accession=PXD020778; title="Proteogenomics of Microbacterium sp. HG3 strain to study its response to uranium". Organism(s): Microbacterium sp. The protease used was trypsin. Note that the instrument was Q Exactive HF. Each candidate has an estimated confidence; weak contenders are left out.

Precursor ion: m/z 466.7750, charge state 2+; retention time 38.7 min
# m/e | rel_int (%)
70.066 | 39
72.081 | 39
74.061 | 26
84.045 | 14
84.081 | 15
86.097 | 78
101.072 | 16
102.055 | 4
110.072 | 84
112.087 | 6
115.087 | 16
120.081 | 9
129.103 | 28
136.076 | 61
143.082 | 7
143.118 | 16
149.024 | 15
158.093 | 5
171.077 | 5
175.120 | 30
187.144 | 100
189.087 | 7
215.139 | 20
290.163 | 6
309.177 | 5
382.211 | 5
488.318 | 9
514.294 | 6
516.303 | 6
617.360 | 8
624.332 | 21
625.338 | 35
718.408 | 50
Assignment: TLTELTVR
Confidence in the match: confident, 99%
Mods: none
Theoretical neutral mass: 931.5338 Da
Error: +1.7 ppm
Bonds covered: 4 of 7
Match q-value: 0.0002
Stretches of unproven order: T1-L2, L5-V7
Interpreted peaks: 72.081 (Imm-V), 74.061 (a1), 84.045 (Imm-E-H2O), 86.097 (Imm-L/I), 102.055 (Imm-E), 112.087 (Imm-R-NH3), 158.093 (y1-NH3), 175.120 (y1), 187.144 (a2), 215.139 (b2), 488.318 (y4), 617.360 (y5), 718.408 (y6)